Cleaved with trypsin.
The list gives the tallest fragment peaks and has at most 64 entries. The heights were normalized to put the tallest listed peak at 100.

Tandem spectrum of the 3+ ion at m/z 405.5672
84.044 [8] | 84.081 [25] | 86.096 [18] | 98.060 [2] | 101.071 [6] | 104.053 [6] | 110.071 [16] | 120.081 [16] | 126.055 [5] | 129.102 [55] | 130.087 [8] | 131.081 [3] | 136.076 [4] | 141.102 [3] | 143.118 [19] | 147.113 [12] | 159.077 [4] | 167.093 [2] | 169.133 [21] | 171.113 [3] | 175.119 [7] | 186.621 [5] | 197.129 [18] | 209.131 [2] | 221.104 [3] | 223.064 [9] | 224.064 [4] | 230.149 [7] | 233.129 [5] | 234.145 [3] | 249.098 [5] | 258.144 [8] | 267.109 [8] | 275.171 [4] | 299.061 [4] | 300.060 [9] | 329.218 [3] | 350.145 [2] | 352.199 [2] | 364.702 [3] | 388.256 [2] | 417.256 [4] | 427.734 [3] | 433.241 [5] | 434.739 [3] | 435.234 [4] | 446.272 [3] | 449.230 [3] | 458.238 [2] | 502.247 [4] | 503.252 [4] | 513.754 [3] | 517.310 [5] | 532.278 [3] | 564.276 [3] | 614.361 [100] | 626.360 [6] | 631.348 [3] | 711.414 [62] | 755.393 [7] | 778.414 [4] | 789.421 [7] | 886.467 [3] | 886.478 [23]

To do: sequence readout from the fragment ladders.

The precursor m/z of 405.5672 at charge 3+ translates to a neutral mass of 1213.680 Da.

y-ion series, C-terminus onward, starting at 19.018 (water plus a proton):
y1 147.113: +128.095 = K
y2 275.171: +128.058 = Q
y3 388.256: +113.085 = L/I
y5 626.360: +238.104 = possibly H + T
y6 789.421: +163.061 = Y
y7 886.478: +97.057 = P
Whole peptide (MH+) minus the last y ion: 328.21 = a gap, not read here

Start at 1.007 (a proton) and follow the b series from the N-terminus:
b2 230.149: +229.142 = possibly K + T
b3 329.218: +99.069 = V

What the steps support is [229.142]VPY[238.104]LQK; they leave the rest open. Read L as L or I.

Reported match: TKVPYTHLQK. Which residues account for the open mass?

229.142 = TK (calculated 229.143)
238.104 = TH (calculated 238.107)
Total: 1213.682 Da calculated, 1213.680 Da from the precursor.

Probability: 0.99
Fragment annotation: {"147.11": "y1 +K", "275.17": "y2 +Q", "388.26": "y3 +L", "626.36": "y5 +TH", "789.42": "y6 +Y", "886.48": "y7 +P", "230.15": "b2 +TK", "329.22": "b3 +V", "129.10": "y1-H2O", "130.09": "y1-NH3", "258.14": "y2-NH3", "434.74": "y7-H2O(2+)", "435.23": "y7-NH3(2+)", "352.20": "THL internal", "84.04": "imm. Q-NH3", "84.08": "imm. K-NH3", "86.10": "imm. L/I", "101.07": "imm. Q", "110.07": "imm. H", "136.08": "imm. Y"}